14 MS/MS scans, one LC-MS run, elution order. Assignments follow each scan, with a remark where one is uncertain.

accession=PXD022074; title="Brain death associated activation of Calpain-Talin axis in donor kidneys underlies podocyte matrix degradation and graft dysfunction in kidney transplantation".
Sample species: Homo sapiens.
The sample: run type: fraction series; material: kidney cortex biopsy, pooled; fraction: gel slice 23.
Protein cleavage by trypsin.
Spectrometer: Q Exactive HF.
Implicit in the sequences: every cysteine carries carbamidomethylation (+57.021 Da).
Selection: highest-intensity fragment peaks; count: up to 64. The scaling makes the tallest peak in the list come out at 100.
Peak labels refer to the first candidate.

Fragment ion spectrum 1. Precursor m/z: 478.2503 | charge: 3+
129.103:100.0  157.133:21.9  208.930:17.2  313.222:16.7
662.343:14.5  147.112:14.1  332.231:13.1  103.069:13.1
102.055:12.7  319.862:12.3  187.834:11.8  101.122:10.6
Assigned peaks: y1 +K at 147.11; y3 +KG at 332.23; y6 +DTN at 662.34; b3 +KAI at 313.22; y1-H2O at 129.10; Imm-E at 102.06
Peptide: KAIQESNDTNKGK
Confidence: 0.90
Alternative assignments: nothing close
Backbone bonds with an ion: 4 of 12 | Precursor neutral mass: 1431.729 Da

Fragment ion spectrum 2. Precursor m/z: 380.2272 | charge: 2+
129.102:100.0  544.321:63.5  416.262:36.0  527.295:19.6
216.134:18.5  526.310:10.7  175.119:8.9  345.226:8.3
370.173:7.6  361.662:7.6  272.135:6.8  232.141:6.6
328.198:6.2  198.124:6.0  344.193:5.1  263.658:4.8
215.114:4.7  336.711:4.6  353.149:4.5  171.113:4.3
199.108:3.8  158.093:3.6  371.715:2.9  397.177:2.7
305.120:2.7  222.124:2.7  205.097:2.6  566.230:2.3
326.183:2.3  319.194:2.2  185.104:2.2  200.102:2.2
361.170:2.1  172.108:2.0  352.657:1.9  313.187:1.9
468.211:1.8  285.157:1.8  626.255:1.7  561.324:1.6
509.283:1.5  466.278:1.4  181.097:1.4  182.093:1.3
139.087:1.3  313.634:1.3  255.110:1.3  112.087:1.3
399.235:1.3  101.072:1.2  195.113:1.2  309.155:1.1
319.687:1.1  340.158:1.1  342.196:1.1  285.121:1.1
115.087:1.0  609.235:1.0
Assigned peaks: y1 +R at 175.12; y2 +G at 232.14; y3 +L at 345.23; y4 +A at 416.26; y5 +Q at 544.32; y6++ +K at 336.71; b2 +SK at 216.13; b3 +Q at 344.19; y1-NH3 at 158.09; y2-NH3 at 215.11; y3-NH3 at 328.20; y4-NH3 at 399.24; y5-NH3 at 527.30; b2-H2O at 198.12; b2-NH3 at 199.11; b3-H2O at 326.18; precursor-NH3++ at 371.72; int(LG) at 171.11; int(QA-CO) at 172.11; int(QA) at 200.10; int(QAL) at 313.19; Imm-Q at 101.07; Imm-R-NH3 at 112.09
Peptide: SKQALGR
Confidence: 0.99
Alternative assignments: nothing close
Backbone bonds with an ion: 6 of 6 | Precursor neutral mass: 758.440 Da

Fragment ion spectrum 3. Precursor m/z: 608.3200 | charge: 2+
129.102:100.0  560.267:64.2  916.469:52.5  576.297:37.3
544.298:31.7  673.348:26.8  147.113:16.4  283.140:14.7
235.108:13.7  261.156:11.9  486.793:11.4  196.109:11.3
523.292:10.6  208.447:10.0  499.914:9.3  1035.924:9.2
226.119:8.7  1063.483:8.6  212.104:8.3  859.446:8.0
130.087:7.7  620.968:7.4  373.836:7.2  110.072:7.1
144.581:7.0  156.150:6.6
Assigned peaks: y1 +K at 147.11; y5 at 560.27; y6 +L at 673.35; y8 +SV at 859.45; y9 +G at 916.47; y1-H2O at 129.10; y1-NH3 at 130.09; b3-NH3 at 283.14
Peptide: NGKGSVLPNSDK
Confidence: 0.90
Alternative assignments: nothing close
Backbone bonds with an ion: 5 of 11 | Precursor neutral mass: 1214.625 Da

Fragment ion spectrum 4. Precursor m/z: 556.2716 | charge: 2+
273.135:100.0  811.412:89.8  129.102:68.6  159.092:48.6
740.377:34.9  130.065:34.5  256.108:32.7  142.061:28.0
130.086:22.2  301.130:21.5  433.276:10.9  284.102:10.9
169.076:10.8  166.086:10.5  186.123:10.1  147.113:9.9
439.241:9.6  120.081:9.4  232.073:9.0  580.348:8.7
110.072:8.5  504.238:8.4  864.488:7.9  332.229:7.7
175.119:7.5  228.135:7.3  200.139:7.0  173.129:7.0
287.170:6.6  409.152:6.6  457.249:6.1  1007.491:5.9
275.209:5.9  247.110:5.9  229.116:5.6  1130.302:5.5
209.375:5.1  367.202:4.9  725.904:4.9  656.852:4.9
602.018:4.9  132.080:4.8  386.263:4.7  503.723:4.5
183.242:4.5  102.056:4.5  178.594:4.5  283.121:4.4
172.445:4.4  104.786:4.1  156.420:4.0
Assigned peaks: y1 +K at 147.11; y2 +K at 275.21; y3 +G at 332.23; y4 +T at 433.28; y5 +F at 580.35; y6 +C at 740.38; y7 +A at 811.41; b2 +NW at 301.13; y1-H2O at 129.10; y1-NH3 at 130.09; b2-H2O at 283.12; b2-NH3 at 284.10; a2 at 273.14; int(GK) at 186.12; int(AC) at 232.07; int(TGK) at 287.17; int(CFT) at 409.15; Imm-F at 120.08; Imm-W at 159.09
Peptide: NWACFTGKK
Confidence: 0.99
Alternative assignments: nothing close
Backbone bonds with an ion: 7 of 8 | Precursor neutral mass: 1110.529 Da

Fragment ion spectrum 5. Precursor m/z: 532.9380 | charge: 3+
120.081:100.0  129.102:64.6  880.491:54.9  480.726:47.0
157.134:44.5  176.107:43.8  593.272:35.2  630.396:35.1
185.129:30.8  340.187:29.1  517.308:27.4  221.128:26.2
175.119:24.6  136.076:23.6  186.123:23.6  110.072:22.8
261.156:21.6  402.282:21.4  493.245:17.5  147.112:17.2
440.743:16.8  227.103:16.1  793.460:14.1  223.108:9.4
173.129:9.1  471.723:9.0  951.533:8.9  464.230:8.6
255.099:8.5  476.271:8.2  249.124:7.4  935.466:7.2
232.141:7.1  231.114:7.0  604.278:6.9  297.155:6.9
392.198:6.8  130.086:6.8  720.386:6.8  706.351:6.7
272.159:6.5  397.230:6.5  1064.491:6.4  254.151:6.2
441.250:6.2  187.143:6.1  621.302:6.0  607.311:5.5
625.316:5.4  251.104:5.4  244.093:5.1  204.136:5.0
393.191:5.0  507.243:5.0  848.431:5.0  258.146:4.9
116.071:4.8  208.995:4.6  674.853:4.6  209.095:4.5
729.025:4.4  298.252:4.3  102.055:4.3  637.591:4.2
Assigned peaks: y1 +K at 147.11; y2 +G at 204.14; y3 +G at 261.16; y4 +M at 392.20; y5 +T at 493.25; y6 +Q at 621.30; y8 +NI at 848.43; y9 +S at 935.47; y12++ +GKE at 625.32; y13++ +V at 674.85; b2 +FT at 249.12; y1-H2O at 129.10; y1-NH3 at 130.09; y2-H2O at 186.12; y6-NH3 at 604.28; b2-H2O at 231.11; a2 at 221.13; int(TVG) at 258.15; Imm-E at 102.06; Imm-F at 120.08
Peptide: FTVGKESNIQTMGGK
Confidence: 0.99
Alternative assignments: nothing close
Backbone bonds with an ion: 10 of 14 | Precursor neutral mass: 1595.792 Da

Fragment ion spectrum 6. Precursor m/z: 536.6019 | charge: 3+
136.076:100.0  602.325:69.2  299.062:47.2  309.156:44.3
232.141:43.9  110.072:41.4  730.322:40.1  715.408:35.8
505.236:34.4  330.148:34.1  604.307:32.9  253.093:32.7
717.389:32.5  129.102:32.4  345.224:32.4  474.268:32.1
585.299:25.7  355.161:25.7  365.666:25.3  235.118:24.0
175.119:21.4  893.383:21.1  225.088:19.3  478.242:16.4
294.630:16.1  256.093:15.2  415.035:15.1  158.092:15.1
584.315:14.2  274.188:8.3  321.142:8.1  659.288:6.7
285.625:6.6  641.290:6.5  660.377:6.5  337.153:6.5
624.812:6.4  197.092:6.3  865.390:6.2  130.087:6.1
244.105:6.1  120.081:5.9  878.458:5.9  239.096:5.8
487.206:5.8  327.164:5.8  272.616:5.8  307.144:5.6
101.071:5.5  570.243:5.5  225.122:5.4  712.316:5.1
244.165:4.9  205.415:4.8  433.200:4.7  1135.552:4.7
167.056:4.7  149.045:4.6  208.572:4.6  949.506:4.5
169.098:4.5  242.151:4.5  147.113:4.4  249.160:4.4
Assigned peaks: y1 +R at 175.12; y2 +G at 232.14; y3 +L at 345.22; y4 +E at 474.27; y5 +Q at 602.33; y6 +L at 715.41; y8 +AY at 949.51; b2 +DH at 253.09; b4 +PH at 487.21; b4++ at 244.11; b5++ +T at 294.63; b6 +A at 659.29; b6++ at 330.15; b7 +A at 730.32; b7++ at 365.67; b8 +Y at 893.38; y1-NH3 at 158.09; y5-H2O at 584.32; y5-NH3 at 585.30; b5-H2O at 570.24; b5-H2O++ at 285.63; b6-H2O++ at 321.14; b7-H2O at 712.32; a8 at 865.39; int(HP) at 235.12; int(LQ) at 242.15; int(PHTAA) at 478.24; Imm-Q at 101.07; Imm-H at 110.07; Imm-Y at 136.08
Peptide: DHPHTAAYLQELGR
Confidence: 0.99
Alternative assignments: nothing close
Backbone bonds with an ion: 11 of 13 | Precursor neutral mass: 1606.784 Da

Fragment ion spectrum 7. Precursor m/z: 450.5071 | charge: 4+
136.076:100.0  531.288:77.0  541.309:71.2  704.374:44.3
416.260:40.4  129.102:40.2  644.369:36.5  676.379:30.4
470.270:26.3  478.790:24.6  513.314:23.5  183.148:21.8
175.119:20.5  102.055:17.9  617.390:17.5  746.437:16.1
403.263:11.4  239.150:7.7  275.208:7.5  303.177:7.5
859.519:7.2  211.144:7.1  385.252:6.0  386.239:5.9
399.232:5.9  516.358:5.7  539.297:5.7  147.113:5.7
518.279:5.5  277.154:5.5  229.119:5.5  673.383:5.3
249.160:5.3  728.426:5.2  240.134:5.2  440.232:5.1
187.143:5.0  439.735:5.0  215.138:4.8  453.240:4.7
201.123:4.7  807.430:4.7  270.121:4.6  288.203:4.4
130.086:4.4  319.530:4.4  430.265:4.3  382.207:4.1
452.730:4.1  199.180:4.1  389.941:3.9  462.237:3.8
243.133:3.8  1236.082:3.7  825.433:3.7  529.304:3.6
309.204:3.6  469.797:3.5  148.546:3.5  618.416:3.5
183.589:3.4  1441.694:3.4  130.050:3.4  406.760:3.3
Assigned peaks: y1 +K at 147.11; y2 +K at 275.21; y3 +Q at 403.26; y4 +I at 516.36; y5 +T at 617.39; y5++ at 309.20; y6 +E at 746.44; y7 +L at 859.52; y7++ at 430.27; y8++ +P at 478.79; y8+++ at 319.53; y1-H2O at 129.10; y1-NH3 at 130.09; y3-H2O at 385.25; y3-NH3 at 386.24; y6-H2O at 728.43; y8-NH3++ at 470.27; b4-NH3 at 539.30; b7-H2O at 825.43; b8-NH3++ at 462.24; b9-H2O++ at 518.28; Imm-E at 102.06
Peptide: QWKIEGTPLETIQKK
Confidence: 0.99
Alternative assignments: nothing close
Backbone bonds with an ion: 8 of 14 | Precursor neutral mass: 1797.999 Da

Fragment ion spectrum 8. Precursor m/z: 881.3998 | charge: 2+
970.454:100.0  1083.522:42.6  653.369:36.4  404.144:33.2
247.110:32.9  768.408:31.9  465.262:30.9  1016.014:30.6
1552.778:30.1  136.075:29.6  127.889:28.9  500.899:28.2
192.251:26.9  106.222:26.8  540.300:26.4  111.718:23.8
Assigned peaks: y5 at 653.37; y6 +D at 768.41; y8 +SD at 970.45; y9 +L at 1083.52; b3-H2O at 404.14; Imm-Y at 136.08
Peptide: EYEQELSDDLHVER
Confidence: 0.90
Alternative assignments: nothing close
Backbone bonds with an ion: 4 of 13 | Precursor neutral mass: 1760.785 Da

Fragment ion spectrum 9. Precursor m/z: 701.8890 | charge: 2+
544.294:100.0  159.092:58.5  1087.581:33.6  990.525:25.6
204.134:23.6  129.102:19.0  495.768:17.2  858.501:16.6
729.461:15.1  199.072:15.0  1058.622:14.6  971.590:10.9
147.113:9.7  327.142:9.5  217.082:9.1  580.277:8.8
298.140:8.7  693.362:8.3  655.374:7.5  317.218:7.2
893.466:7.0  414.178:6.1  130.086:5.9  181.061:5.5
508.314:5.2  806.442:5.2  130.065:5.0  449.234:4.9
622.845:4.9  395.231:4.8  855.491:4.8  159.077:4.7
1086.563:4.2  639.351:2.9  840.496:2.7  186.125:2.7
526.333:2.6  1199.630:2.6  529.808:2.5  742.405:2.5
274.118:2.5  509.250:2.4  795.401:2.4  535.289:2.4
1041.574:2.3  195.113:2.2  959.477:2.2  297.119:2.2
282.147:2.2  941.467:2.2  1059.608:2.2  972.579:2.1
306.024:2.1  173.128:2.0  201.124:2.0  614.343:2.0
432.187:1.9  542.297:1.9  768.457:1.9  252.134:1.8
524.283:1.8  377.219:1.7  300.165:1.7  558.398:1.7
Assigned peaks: y1 +K at 147.11; y2 +G at 204.13; y3 +I at 317.22; y5 +KL at 558.40; y7 +GN at 729.46; y8 +E at 858.50; y9 +L at 971.59; y10 +S at 1058.62; y10++ at 529.81; b2 +GT at 159.08; b4 +WS at 432.19; b10 at 1086.56; b11 +I at 1199.63; y1-H2O at 129.10; y1-NH3 at 130.09; y2-H2O at 186.13; y8-H2O at 840.50; y11-NH3++ at 614.34; b3-H2O at 327.14; b4-H2O at 414.18; int(GNK) at 300.17; Imm-W at 159.09
Peptide: GTWSLEGNKLIGK
Confidence: 0.99
Alternative assignments: nothing close
Backbone bonds with an ion: 9 of 12 | Precursor neutral mass: 1401.763 Da
Likely interfering peptide: ESVPPSIIMSSQK [z=2] - b2 at 217.08; y4 at 449.23; y5 at 580.28; y6 at 693.36; y7 at 806.44; y9 at 990.53; y10 at 1087.58

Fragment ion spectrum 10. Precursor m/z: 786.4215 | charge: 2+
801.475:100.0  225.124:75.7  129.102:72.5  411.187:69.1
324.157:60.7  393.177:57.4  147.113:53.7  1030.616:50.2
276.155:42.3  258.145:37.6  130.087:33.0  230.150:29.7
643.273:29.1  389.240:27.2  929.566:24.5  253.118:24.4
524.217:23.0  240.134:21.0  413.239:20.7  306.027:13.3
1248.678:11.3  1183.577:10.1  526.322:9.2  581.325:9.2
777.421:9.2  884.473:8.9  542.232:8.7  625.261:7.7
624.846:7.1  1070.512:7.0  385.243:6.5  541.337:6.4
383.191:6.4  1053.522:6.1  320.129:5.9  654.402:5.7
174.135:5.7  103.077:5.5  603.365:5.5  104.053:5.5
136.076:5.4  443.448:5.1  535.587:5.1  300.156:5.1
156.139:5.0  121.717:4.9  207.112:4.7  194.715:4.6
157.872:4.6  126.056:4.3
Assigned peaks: none made
Peptide: unknown
Precursor neutral mass: 1570.828 Da

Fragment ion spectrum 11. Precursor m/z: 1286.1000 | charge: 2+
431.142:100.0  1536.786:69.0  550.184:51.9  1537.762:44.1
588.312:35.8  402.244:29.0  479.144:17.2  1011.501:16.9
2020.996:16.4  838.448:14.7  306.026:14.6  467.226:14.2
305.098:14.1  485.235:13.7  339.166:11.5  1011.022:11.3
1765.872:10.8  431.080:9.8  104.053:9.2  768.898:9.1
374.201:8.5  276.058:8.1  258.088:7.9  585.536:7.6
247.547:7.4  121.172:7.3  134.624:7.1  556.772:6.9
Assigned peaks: y3 +QVR at 402.24; y5 +AD at 588.31; y7 +HI at 838.45; y14 at 1536.79; y14++ at 768.90; y16 +TQ at 1765.87; y19 +PSA at 2021.00; y19++ at 1011.02; int(PSATQ) at 485.24; Imm-M at 104.05
Peptide: MMCGAPSATQPATAETQHIADQVR
Confidence: 0.90
Alternative assignments: nothing close
Backbone bonds with an ion: 6 of 23 | Precursor neutral mass: 2570.185 Da

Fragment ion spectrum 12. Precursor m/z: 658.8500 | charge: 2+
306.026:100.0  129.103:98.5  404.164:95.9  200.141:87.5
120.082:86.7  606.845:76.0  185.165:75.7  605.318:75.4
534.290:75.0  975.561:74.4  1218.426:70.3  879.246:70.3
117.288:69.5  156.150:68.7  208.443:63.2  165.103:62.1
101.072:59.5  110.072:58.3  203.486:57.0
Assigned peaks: none made
Peptide: unknown
Precursor neutral mass: 1315.685 Da

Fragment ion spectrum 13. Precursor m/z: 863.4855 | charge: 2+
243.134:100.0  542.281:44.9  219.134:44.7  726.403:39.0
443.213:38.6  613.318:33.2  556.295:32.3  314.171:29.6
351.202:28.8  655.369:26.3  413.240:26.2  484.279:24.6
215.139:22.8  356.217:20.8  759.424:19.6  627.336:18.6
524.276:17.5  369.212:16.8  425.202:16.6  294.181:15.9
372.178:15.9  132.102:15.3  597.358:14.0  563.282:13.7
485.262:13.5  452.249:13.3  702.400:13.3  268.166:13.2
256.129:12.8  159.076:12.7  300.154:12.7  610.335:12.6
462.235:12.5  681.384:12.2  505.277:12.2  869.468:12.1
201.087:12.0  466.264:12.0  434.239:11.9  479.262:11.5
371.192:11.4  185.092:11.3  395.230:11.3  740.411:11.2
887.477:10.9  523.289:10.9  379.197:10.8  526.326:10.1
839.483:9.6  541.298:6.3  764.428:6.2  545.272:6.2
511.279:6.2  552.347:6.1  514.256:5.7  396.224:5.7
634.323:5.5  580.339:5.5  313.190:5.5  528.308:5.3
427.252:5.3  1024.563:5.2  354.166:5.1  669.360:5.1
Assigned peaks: y1 +L at 132.10; y2 +S at 219.13; y7 at 702.40; y8 +G at 759.42; y9 +Q at 887.48; b2 +IE at 243.13; b3 +I at 356.22; b4 +E at 485.26; b5 +A at 556.30; b6 +V at 655.37; b7 +A at 726.40; b8 +I at 839.48; b10 +QG at 1024.56; y9-H2O at 869.47; a2 at 215.14; int(GPL) at 268.17; int(EAV) at 300.15; int(IEA) at 314.17; int(EIE-H2O) at 354.17; int(GPLT) at 369.21; int(EAVA) at 371.19; int(EIE) at 372.18; int(IQGP) at 396.22; int(IEAV) at 413.24; int(EIEA) at 443.21; int(PLTTA) at 484.28
Peptide: IEIEAVAIQGPLTTASL
Confidence: 0.99
Alternative assignments: nothing close
Backbone bonds with an ion: 11 of 16 | Precursor neutral mass: 1724.956 Da

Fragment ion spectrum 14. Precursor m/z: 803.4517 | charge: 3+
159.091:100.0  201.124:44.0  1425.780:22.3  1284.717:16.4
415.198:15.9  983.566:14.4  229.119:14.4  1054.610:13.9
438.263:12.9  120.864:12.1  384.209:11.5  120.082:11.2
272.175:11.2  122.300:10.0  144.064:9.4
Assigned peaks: b2 +VE at 229.12; b3 +W at 415.20; b9 at 983.57; b10 +A at 1054.61; b15 at 1425.78; a2 at 201.12; Imm-W at 159.09
Peptide: VEWIAAVTIAAGTAAIGYLAYKR
Confidence: 0.60
Alternative assignments: nothing close
Precursor neutral mass: 2407.333 Da